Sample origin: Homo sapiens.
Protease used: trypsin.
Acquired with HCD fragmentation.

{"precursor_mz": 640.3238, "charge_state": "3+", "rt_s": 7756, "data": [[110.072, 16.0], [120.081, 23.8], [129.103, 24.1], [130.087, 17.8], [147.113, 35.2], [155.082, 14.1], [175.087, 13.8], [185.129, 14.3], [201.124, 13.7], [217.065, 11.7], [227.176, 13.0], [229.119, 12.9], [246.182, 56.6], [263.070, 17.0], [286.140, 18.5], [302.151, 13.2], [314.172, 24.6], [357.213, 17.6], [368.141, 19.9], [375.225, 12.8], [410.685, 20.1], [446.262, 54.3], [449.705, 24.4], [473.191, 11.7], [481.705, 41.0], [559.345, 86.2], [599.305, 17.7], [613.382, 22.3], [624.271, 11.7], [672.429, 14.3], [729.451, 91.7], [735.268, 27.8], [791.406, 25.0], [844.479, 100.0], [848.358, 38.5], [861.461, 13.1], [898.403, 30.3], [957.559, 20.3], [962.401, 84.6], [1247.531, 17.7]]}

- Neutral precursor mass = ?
  Computed: 1917.950 Da. Method: (m/z − 1.00728) × 3.

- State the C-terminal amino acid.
  Lysine, written K.

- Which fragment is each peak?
  147.11 y1, 246.18 y2, 375.23 y3, 446.26 y4, 559.35 y5, 672.43 y6, 729.45 y7, 844.48 y8, 957.56 y9, 263.07 b2, 735.27 b6, 368.14 b6++, 848.36 b7, 962.40 b8, 481.71 b8++, 1247.53 b11, 624.27 b11++, 129.10 y1-H2O, 130.09 y1-NH3, 357.21 y3-H2O, 898.40 b8-CH4SO, 473.19 b8-NH3++, 185.13 internal IA, 201.12 internal DL-CO, 227.18 internal II, 229.12 internal DL, 286.14 internal LDG, 314.17 internal IAE

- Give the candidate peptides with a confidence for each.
  M[Oxidation]DNSRDLNLDGIIAEVK - 0.99